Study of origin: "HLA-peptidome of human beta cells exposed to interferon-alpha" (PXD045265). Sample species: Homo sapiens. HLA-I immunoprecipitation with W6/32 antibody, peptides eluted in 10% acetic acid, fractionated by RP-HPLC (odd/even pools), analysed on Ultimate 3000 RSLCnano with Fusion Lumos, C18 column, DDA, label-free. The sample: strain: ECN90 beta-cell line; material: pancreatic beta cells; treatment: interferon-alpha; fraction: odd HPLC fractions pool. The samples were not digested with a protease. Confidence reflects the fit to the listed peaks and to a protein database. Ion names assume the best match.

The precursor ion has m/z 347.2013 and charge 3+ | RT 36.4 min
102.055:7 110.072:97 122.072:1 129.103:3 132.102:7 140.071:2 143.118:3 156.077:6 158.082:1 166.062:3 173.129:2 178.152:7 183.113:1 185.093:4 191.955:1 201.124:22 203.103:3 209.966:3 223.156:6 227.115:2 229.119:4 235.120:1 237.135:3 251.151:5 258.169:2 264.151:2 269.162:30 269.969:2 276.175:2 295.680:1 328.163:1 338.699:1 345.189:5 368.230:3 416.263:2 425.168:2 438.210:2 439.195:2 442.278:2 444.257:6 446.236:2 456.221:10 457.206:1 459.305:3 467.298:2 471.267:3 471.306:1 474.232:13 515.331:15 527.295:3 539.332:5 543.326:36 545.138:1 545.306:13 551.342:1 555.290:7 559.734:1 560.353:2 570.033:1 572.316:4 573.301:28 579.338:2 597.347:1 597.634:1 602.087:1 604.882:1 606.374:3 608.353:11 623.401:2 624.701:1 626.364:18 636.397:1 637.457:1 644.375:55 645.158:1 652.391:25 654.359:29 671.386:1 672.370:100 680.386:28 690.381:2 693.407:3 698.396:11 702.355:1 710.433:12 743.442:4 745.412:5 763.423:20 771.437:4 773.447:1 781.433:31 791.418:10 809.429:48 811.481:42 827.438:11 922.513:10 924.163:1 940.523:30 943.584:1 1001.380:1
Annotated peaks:
b6: 672.370
imm H: 110.072
a6: 644.375
y7: 811.481
y2: 269.162
y8: 940.523
b6-H2O: 654.359
b5: 573.301
a2: 201.124
a5: 545.306
internal-ETSR: 474.232
y6: 710.433
y8-H2O: 922.513
b5-H2O: 555.290
imm E: 102.055
y1: 132.102
internal-TSRV: 444.257
internal-TSR: 345.189
y2-H2O: 251.151
b7: 771.437
b2: 229.119
a7: 743.442
y5-NH3: 606.374
y3: 368.230
internal-VH: 237.135
y6-NH3: 693.407
y5: 623.401
b8-NH3++: 446.236
y4: 467.298
internal-SRVV: 442.278
Potential peptides:
  VETSRVVHI - 99%
Calculated monoisotopic mass: 1038.5822 Da; Explained intensity: 58%; Bonds covered: 8 of 8; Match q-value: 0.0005; Protein: Matrin-3 (MATR3, P43243); Position in protein: 394-402; Protein's organism: Homo sapiens; Observed mass: 1038.582 Da; Residues whose order the peaks leave open: none